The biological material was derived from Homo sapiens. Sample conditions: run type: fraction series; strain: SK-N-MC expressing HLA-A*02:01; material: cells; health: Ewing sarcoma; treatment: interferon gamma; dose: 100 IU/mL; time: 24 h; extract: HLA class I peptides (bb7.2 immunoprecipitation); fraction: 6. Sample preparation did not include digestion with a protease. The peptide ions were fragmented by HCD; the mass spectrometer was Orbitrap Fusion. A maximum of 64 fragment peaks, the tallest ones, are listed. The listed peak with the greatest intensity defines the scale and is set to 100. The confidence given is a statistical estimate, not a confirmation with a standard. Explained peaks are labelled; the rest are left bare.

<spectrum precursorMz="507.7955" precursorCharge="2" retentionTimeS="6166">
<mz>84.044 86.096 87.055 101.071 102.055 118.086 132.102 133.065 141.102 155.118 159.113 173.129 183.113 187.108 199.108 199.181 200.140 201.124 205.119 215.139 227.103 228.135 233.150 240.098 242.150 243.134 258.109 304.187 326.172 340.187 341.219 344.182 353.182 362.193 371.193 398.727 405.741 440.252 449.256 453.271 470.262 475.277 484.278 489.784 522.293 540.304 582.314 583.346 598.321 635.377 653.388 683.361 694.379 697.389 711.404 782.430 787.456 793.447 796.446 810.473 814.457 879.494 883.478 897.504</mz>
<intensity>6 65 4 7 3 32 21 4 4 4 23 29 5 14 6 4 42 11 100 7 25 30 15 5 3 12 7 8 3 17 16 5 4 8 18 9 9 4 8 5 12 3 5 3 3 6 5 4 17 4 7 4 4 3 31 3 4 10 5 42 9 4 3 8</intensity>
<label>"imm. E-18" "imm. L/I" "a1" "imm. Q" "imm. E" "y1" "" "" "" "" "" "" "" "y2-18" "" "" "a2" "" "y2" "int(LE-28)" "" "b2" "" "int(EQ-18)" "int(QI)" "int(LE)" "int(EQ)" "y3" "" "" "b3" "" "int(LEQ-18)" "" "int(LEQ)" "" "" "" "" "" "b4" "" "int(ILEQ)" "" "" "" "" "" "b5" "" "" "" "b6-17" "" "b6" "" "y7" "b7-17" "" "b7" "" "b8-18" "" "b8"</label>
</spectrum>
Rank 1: NILEQIVSV
Confidence: 99%
Alternative assignments: none
Calculated mass: 1013.5757 Da
Bonds covered: 7 of 8
Organism: Homo sapiens
Apparently also in the isolation window: SLPEIIETL (2+, m/z 507.79): y1 132.102, b2 201.124, y2 233.150, y3 362.193, y4 475.277, b5 540.304, b6 653.388, b7 782.430, y7 814.457, b8 883.478